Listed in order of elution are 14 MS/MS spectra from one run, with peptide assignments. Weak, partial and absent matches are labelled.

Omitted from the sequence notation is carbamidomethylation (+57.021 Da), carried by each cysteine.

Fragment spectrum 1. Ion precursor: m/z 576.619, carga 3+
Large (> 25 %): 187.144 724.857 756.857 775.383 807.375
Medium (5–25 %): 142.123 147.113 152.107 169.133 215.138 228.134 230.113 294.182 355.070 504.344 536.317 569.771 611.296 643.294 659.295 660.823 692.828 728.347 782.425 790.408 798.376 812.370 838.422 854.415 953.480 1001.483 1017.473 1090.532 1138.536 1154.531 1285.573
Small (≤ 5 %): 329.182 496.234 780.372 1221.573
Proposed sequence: LTGAVM(ox)HYGNMK(gg)FK picked at isotope +1 - favoured / LTGAVMHYGNM(ox)K(gg)FK picked at isotope +1 - outside chance
The peaks do not settle the modification site.
Measured neutral mass: 1726.835 Da (M+1 peak)
Interpreted peaks under the best match:
m/z 756.857: y12^2+
m/z 807.375: y13^2+
m/z 187.144: a2
m/z 724.857: y12-64^2+
m/z 775.383: y13-64^2+
m/z 215.138: b2
m/z 643.294: y9^2+
m/z 692.828: y10^2+
m/z 1001.483: y7
m/z 838.422: y6
m/z 728.347: y11^2+
m/z 294.182: y2
m/z 1138.536: y8
m/z 611.296: y9-64^2+
m/z 228.134: internal-GAV
m/z 1285.573: y9
m/z 230.113: internal-TGA
m/z 798.376: y13-18^2+
m/z 569.771: y8^2+
m/z 660.823: y10-64^2+
m/z 536.317: y3
m/z 147.113: y1
m/z 1221.573: y9-64
m/z 329.182: internal-TGAV

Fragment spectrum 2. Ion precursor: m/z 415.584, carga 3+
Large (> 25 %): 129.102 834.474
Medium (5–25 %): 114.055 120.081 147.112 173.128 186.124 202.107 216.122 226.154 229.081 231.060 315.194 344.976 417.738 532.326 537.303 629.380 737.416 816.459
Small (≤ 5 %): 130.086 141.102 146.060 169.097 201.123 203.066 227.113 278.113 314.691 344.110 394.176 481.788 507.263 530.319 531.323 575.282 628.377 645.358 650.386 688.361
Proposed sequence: GKPKPSISW(kyn)LK - probable
Modified residues: oxidation to kynurenine on W9
Calculated mass: 1243.7289 Da
From protein: Titin (Ttn, A2ASS6)
Measured neutral mass: 1243.730 Da
Interpreted peaks:
m/z 129.102: y1-18
m/z 834.474: y7
m/z 186.124: b2
m/z 537.303: y4
m/z 417.738: y7^2+
m/z 147.112: y1
m/z 737.416: y6
m/z 816.459: y7-18
m/z 169.097: b2-17
m/z 130.086: y1-17
m/z 575.282: internal-PSISW(kyn)
m/z 650.386: y5
m/z 481.788: y8^2+
m/z 530.319: y9^2+

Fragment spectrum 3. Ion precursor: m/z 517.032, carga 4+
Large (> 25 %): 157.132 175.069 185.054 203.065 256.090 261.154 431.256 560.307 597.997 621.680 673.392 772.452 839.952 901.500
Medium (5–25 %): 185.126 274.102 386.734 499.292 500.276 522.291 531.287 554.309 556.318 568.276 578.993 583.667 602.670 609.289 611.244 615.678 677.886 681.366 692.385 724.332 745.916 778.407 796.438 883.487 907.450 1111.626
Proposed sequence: DSALSTHK(gg)PIEVK(gg)GLGGK - probable
Modified residues: a diglycine remnant of ubiquitin on K8 and a diglycine remnant of ubiquitin on K13
Calculated mass: 2064.0964 Da
Measured neutral mass: 2064.099 Da
Interpreted peaks:
m/z 431.256: y5
m/z 175.069: a2
m/z 839.952: y14^2+
m/z 673.392: y6
m/z 597.997: y15^3+
m/z 621.680: y16^3+
m/z 560.307: y14^3+
m/z 256.090: b3-18
m/z 901.500: y8
m/z 772.452: y7
m/z 203.065: b2
m/z 261.154: y3
m/z 185.054: b2-18
m/z 157.132: internal-AL-28
m/z 1111.626: y10
m/z 556.318: y10^2+
m/z 274.102: b3
m/z 745.916: y12^2+
m/z 796.438: y13^2+
m/z 568.276: internal-STHK(gg)
m/z 386.734: y7^2+
m/z 185.126: internal-AL
m/z 531.287: y13^3+
m/z 883.487: y8-18

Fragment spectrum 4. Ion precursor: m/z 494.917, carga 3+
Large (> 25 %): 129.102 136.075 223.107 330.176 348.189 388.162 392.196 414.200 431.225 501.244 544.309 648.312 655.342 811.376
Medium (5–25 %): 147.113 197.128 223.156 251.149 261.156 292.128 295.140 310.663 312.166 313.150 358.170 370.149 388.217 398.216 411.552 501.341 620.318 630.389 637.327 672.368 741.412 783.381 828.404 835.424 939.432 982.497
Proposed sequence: SYHIFYQITS(-h2o)NK - favoured / SYHIFYQIT(-h2o)SNK - outside chance
The peaks do not settle the modification site.
Measured neutral mass: 1481.729 Da
Interpreted peaks under the best match:
m/z 136.075: Imm-Y
m/z 648.312: b5
m/z 388.162: b3
m/z 501.244: b4
m/z 544.309: y5
m/z 655.342: y6-17
m/z 431.225: y4
m/z 811.376: b6
m/z 223.107: a2
m/z 330.176: y3
m/z 414.200: y4-17
m/z 129.102: y1-18
m/z 313.150: y3-17
m/z 620.318: a5
m/z 223.156: internal-HI-28
m/z 939.432: b7
m/z 251.149: internal-HI
m/z 370.149: b3-18
m/z 783.381: a6
m/z 261.156: y2
m/z 147.113: y1
m/z 292.128: internal-YQ
m/z 982.497: y8
m/z 835.424: y7
m/z 398.216: internal-HIF
m/z 672.368: y6
m/z 411.552: y10^3+
m/z 312.166: y3-18

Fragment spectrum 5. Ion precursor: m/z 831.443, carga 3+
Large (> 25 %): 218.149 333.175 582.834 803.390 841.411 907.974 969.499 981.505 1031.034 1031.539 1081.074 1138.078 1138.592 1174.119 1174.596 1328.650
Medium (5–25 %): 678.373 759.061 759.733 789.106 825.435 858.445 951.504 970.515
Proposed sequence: ERIEAQNKPFDAK(me)SSVFVVDAK - outside chance
Measured neutral mass: 2491.307 Da
Interpreted peaks:
m/z 218.149: y2
m/z 1031.539: b18^2+ isotope
m/z 1328.650: b11
m/z 981.505: b17^2+
m/z 969.499: b8
m/z 1138.078: b20^2+
m/z 582.834: y11^2+
m/z 1031.034: b18^2+
m/z 841.411: b7
m/z 333.175: y3
m/z 907.974: b16^2+
m/z 858.445: b15^2+
m/z 951.504: y9
m/z 825.435: precursor-18^3+
m/z 678.373: y6

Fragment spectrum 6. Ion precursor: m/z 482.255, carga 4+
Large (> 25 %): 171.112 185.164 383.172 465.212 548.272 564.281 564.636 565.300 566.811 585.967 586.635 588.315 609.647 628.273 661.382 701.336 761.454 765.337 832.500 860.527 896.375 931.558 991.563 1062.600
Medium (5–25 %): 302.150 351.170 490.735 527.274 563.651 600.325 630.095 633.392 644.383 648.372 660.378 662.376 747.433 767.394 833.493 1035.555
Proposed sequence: VAIYK(me)LTGAVMHYGNM(ox)K - favoured
Measured neutral mass: 1924.991 Da
Interpreted peaks:
m/z 609.647: y16^3+
m/z 585.967: y15^3+
m/z 628.273: y5
m/z 765.337: y6
m/z 564.281: y5-64
m/z 548.272: y14^3+
m/z 171.112: b2
m/z 931.558: b9
m/z 701.336: y6-64
m/z 383.172: y6^2+
m/z 465.212: y4
m/z 896.375: y7
m/z 860.527: b8
m/z 351.170: y6-64^2+
m/z 302.150: internal-AVM

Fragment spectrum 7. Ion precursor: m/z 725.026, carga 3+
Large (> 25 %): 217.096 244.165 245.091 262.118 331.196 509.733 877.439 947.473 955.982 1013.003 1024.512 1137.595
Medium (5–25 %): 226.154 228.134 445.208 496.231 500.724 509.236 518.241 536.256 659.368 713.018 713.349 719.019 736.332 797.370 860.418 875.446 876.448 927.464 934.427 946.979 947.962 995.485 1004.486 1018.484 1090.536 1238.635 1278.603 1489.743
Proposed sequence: M(ox)SGAAAGGRGGGSWGPGRGGAGGLR - outside chance / NCLVGENFTIKIADFGMSR picked at isotope +1 - outside chance
The fragments do not clearly separate these candidates.
Measured neutral mass: 2172.056 Da
Interpreted peaks under the best match:
m/z 1004.486: y24-18^2+
m/z 719.019: precursor-18^3+
m/z 445.208: b11^2+
m/z 934.427: b23-18^2+

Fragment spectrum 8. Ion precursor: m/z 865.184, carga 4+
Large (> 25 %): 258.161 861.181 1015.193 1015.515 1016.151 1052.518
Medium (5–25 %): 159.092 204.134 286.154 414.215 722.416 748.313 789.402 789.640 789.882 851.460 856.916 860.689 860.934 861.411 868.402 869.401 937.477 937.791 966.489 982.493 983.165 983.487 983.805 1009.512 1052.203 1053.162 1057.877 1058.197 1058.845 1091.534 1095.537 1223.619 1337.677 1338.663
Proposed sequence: WVQPHWSGDRATLTFSHLNKEDEGLYTIR picked at isotope +1 - probable
Modified residues: none
Calculated mass: 3455.7011 Da
From protein: Myomesin-1 (Myom1, Q62234)
Measured neutral mass: 3456.707 Da (M+1 peak)
Interpreted peaks:
m/z 861.181: precursor-17^4+ 2nd isotope
m/z 258.161: a2
m/z 860.934: precursor-17^4+ isotope
m/z 1095.537: y9
m/z 966.489: y8
m/z 1337.677: y11
m/z 286.154: b2
m/z 851.460: y7
m/z 1009.512: y17-18^2+
m/z 860.689: precursor-17^4+
m/z 414.215: b3
m/z 1057.877: y27^3+
m/z 1223.619: y10
m/z 159.092: Imm-W
m/z 722.416: y6

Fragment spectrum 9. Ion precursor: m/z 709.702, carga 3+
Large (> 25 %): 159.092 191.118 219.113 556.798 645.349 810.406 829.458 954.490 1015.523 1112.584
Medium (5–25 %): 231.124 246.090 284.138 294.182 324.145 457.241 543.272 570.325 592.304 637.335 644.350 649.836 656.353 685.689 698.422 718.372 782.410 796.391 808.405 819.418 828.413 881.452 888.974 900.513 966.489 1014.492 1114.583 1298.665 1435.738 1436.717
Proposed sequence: AFMNVKHWPWMKLYFK picked at isotope +1 - secure
Modified residues: none
Calculated mass: 2125.0794 Da
Measured neutral mass: 2126.084 Da (M+1 peak)
Interpreted peaks:
m/z 1112.584: y8
m/z 191.118: a2
m/z 810.406: b7-18
m/z 159.092: Imm-W
m/z 954.490: y14^2+
m/z 556.798: y8^2+
m/z 1015.523: y7
m/z 219.113: b2
m/z 829.458: y6
m/z 1298.665: y9
m/z 888.974: y13^2+
m/z 1014.492: b8
m/z 294.182: y2
m/z 819.418: internal-PWMKLY
m/z 698.422: y5
m/z 1435.738: y10
m/z 284.138: internal-WP
m/z 246.090: internal-MN
m/z 685.689: y15^3+
m/z 782.410: y11^2+
m/z 570.325: y4
m/z 457.241: y3
m/z 718.372: y10^2+
m/z 324.145: internal-HW
m/z 543.272: internal-PWMK
m/z 656.353: internal-PWMKL
m/z 828.413: b7
m/z 649.836: y9^2+

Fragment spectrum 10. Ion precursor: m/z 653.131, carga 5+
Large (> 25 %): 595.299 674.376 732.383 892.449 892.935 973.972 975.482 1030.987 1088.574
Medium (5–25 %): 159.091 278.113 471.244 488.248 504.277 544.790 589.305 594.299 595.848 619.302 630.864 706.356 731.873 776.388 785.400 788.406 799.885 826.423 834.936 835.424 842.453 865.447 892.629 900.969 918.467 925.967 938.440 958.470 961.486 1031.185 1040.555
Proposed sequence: GKAEAHFSLVHYAGTVDYNIIGWLDK(gg)N(deam)K - favoured
Measured neutral mass: 3260.619 Da
Interpreted peaks:
m/z 892.449: b17^2+
m/z 975.482: y7
m/z 1030.987: b19^2+
m/z 595.299: b17^3+
m/z 973.972: b18^2+
m/z 732.383: y5
m/z 1088.574: y8
m/z 589.305: b11^2+
m/z 788.406: y12-18^2+
m/z 619.302: y4
m/z 785.400: b15^2+
m/z 776.388: b15-18^2+
m/z 918.467: y6
m/z 1040.555: b10
m/z 278.113: internal-YN
m/z 925.967: y15^2+
m/z 159.091: Imm-W
m/z 544.790: y8^2+
m/z 961.486: y16^2+
m/z 834.936: b16^2+
m/z 488.248: y7^2+
m/z 504.277: y3
m/z 706.356: b13^2+
m/z 958.470: y7-17
m/z 594.299: b6
m/z 471.244: b9^2+
m/z 826.423: b16-17^2+

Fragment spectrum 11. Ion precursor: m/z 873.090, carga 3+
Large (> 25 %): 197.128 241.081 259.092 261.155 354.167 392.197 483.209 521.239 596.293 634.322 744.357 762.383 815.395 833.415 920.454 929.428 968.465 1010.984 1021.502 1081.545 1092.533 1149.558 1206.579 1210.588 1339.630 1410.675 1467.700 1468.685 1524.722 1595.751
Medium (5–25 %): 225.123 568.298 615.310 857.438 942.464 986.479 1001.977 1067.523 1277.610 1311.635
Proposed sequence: unidentified
Measured neutral mass: 2616.248 Da

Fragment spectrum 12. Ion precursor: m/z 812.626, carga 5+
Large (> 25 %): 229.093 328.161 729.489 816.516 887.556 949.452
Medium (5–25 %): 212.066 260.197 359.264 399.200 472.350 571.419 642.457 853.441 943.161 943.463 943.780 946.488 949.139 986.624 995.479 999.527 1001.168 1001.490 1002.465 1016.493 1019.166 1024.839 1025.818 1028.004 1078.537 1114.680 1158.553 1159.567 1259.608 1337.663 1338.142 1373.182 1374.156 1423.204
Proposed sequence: NNVASLVINKVDHSDVGEYTCKAENSVGAVASSAVLVIK picked at isotope +1 - probable
Modified residues: only the fixed ones
Calculated mass: 4057.0790 Da
From protein: Titin (Ttn, A2ASS6)
Measured neutral mass: 4058.094 Da (M+1 peak)
Interpreted peaks:
m/z 887.556: y9
m/z 816.516: y8
m/z 229.093: b2
m/z 328.161: b3
m/z 729.489: y7
m/z 642.457: y6
m/z 946.488: b18^2+
m/z 1114.680: y12
m/z 571.419: y5
m/z 1024.839: b29^3+
m/z 986.624: y10
m/z 472.350: y4
m/z 853.441: b16^2+
m/z 1028.004: b19^2+
m/z 1078.537: b20^2+
m/z 212.066: b2-17
m/z 1158.553: b21^2+
m/z 399.200: b4
m/z 359.264: y3
m/z 260.197: y2

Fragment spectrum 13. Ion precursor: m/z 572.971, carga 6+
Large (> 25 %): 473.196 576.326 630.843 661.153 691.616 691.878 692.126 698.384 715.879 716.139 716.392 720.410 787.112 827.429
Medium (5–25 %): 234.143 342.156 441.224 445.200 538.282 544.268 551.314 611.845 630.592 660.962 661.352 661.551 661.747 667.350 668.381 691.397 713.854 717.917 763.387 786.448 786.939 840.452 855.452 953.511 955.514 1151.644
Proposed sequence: MGFHVPPFCSISHLHLHVIAPVKEFGFLSK picked at isotope +1 - secure
Modified residues: only the fixed ones
Calculated mass: 3430.7835 Da
From protein: Adenosine 5'-monophosphoramidase HINT3 (Hint3, Q9CPS6)
Measured neutral mass: 3431.782 Da (M+1 peak)
Interpreted peaks:
m/z 473.196: b4
m/z 827.429: y7
m/z 698.384: y6
m/z 576.326: y10^2+
m/z 720.410: y19^3+
m/z 787.112: y21^3+
m/z 611.845: y11^2+
m/z 342.156: internal-GFH
m/z 955.514: y8
m/z 445.200: a4
m/z 441.224: internal-GFHV
m/z 1151.644: y10
m/z 840.452: y22^3+
m/z 668.381: y12^2+
m/z 551.314: y5
m/z 234.143: y2
m/z 691.397: y18^3+
m/z 717.917: y13^2+
m/z 786.448: y14^2+

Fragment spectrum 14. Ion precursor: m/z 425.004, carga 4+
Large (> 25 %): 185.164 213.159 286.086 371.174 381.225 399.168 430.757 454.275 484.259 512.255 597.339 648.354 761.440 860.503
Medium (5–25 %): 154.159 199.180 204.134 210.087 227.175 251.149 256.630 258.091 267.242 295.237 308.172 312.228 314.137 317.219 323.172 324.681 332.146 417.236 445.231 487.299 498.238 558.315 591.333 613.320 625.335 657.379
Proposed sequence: LLGN(-nh3)MIVIVLGHHLGK - favoured
Measured neutral mass: 1695.987 Da
Interpreted peaks:
m/z 761.440: y7
m/z 648.354: y6
m/z 399.168: internal-LGN(-nh3)M
m/z 484.259: a5
m/z 286.086: internal-GN(-nh3)M
m/z 597.339: a6
m/z 381.225: y7^2+
m/z 430.757: y8^2+
m/z 512.255: b5
m/z 454.275: y4
m/z 860.503: y8
m/z 445.231: internal-LGHH
m/z 199.180: a2
m/z 204.134: y2
m/z 227.175: b2
m/z 487.299: y9^2+
m/z 324.681: y6^2+
m/z 591.333: y5
m/z 317.219: y3
m/z 332.146: internal-GHH
m/z 308.172: internal-LGH
m/z 312.228: internal-VIV
m/z 625.335: b6

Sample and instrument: The origin of the sample is Mus musculus. The study asks whether the muscle-specific E3 ubiquitin ligase MuRF1 is required for muscle wasting caused by pancreatic cancer. Wild-type and MuRF1 knockout mice received orthotopic KPC pancreatic tumor cells or saline (sham), and tibialis anterior muscles were collected over tumor progression. This dataset covers the ubiquitinome, measured on pooled muscle samples per group. Sample conditions: material: tibialis anterior muscle (pooled); extract: diGly (K-ε-GG) ubiquitin remnant peptide enrichment. Digestion protease: trypsin. Instrument: Orbitrap Fusion Lumos; fragmentation: HCD.